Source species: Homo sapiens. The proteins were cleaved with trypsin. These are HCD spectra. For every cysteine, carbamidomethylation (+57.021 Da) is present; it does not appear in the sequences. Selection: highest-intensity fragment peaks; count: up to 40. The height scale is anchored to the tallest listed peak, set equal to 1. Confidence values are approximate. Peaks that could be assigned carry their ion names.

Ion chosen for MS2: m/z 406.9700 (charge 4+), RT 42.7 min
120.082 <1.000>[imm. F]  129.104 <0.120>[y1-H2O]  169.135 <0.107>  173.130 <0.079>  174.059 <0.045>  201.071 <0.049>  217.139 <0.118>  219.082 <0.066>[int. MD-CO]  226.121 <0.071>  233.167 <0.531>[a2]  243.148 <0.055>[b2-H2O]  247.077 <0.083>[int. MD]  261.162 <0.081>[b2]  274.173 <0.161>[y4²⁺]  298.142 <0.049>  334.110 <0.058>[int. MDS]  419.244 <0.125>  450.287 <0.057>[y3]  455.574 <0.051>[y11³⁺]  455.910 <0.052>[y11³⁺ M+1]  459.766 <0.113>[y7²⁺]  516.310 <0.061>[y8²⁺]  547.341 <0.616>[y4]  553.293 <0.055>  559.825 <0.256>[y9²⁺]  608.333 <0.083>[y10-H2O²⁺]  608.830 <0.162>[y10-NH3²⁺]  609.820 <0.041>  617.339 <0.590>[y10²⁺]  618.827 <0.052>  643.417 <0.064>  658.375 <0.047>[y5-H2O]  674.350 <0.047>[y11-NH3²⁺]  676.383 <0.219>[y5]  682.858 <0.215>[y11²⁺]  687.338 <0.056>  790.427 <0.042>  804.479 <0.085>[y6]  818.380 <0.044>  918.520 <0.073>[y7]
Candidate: FIMDSLNKEPFRK - 99%
Mods: none
Error: +4.1 ppm
Explained intensity: 83%
Bond coverage: 9 of 12
From protein: Intraflagellar transport protein 81 homolog (IFT81, Q8WYA0)
Organism: Homo sapiens
Observed mass: 1623.851 Da
Stretches of unproven order: F1-I2, F11-K13